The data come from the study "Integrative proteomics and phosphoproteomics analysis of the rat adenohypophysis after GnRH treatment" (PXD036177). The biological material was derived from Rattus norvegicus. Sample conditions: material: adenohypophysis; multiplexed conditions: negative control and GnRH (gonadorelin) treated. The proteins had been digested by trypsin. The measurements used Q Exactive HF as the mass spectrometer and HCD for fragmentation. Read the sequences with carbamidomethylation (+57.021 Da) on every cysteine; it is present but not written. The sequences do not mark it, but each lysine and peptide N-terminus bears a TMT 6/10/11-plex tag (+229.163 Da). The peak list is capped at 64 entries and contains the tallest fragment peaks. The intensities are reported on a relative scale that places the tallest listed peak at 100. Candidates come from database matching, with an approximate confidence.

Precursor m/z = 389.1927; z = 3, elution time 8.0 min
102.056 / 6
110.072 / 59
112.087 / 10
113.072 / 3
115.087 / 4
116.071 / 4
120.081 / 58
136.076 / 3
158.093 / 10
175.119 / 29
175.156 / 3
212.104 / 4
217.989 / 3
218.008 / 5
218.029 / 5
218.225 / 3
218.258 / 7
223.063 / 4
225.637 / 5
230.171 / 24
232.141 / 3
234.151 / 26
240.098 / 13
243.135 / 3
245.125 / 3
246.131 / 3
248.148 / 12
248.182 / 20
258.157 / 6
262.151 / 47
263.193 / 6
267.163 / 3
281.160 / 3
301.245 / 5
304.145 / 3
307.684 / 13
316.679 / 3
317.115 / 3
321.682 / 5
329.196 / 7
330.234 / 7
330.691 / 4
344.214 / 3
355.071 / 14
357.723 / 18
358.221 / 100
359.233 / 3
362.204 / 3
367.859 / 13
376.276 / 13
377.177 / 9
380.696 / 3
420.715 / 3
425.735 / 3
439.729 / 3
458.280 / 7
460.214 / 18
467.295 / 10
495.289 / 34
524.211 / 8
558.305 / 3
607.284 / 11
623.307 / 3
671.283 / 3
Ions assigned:
- imm H, 110.072
- imm F, 120.081
- y(2), 262.151
- b(2), 495.289
- y(1), 175.119
- whole tag, 230.171
- y(4)-CH4SO, 460.214
- prec-CH4SO 3+, 367.859
- b(2) 2+, 248.148
- y(5)-CH4SO, 607.284
- imm R-NH3, 112.087
- a(2), 467.295
- y(1)-NH3, 158.093
- y(3), 377.177
- y(4), 524.211
- a(1), 330.234
- b(3) 2+, 321.682
- y(5), 671.283
- y(2)-NH3, 245.125
ID: QHFM[Oxidation]DSR
Conf.: 99%
Molecular formula: C46[13C]4H77N14[15N]O15S
Calculated monoisotopic mass: 1164.5549 Da
Precursor mass error: +1.2 ppm
Bonds covered: 5 of 6
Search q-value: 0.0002
Protein match: Mitochondrial Rho GTPase (Rhot1, A1L1L6)
Protein's organism: Rattus norvegicus